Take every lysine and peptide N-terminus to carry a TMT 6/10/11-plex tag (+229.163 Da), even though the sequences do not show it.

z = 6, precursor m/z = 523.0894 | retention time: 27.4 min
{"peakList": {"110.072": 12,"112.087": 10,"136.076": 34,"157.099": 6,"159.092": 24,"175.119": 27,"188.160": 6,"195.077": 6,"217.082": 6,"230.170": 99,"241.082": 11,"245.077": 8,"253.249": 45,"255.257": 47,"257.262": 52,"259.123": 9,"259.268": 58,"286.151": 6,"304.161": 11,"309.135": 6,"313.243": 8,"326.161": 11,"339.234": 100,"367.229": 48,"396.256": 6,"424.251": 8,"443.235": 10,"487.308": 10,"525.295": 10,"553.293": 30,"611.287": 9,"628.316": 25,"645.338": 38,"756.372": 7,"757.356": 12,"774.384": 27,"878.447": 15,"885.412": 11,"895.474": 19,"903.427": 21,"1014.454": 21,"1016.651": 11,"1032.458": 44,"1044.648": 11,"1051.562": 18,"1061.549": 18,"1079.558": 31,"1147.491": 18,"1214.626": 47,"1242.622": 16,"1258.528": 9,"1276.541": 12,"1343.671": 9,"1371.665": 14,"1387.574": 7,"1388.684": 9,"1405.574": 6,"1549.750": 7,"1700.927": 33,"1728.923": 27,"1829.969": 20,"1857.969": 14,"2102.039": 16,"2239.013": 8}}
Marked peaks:
y1	175.12
y2	304.16
y5	645.34
y6	774.38
y7	903.43
y9	1147.49
y10	1276.54
y11	1405.57
y16	2239.01
b1	367.23
b2	424.25
b3	553.29
b5	895.47
b7	1079.56
b8	1242.62
b9	1371.67
b10	1728.92
b11	1857.97
b13	2102.04
y2-H2O	286.15
y3-NH3	443.24
y5-NH3	628.32
y6-H2O	756.37
y6-NH3	757.36
y7-H2O	885.41
y8-H2O	1014.45
y10-H2O	1258.53
y11-H2O	1387.57
b5-NH3	878.45
b7-H2O	1061.55
a1	339.23
a2	396.26
a3	525.30
a7	1051.56
a8	1214.63
a9	1343.67
a10	1700.93
a11	1829.97
int ED-CO	217.08
int ED	245.08
int EK	487.31
immonium H	110.07
immonium R-NH3	112.09
immonium Y	136.08
immonium W	159.09
cleaved tag	230.17
Sequence: HGEWRPSYEKEEDEEEGQRER (99%)
Mods: only the fixed ones
Molecular formula: C127[13C]8H203N37[15N]2O47
Monoisotopic mass: 3132.4903 Da
Explained intensity: 73%
Order not shown by the fragments: W4-R5, P6-S7, G17-R19

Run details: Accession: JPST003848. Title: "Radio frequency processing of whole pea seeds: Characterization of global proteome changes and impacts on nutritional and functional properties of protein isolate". The sample derives from Lathyrus oleraceus subsp. oleraceus. The sample: material: seed protein isolate. Digestion protease: trypsin. Measured on Q Exactive.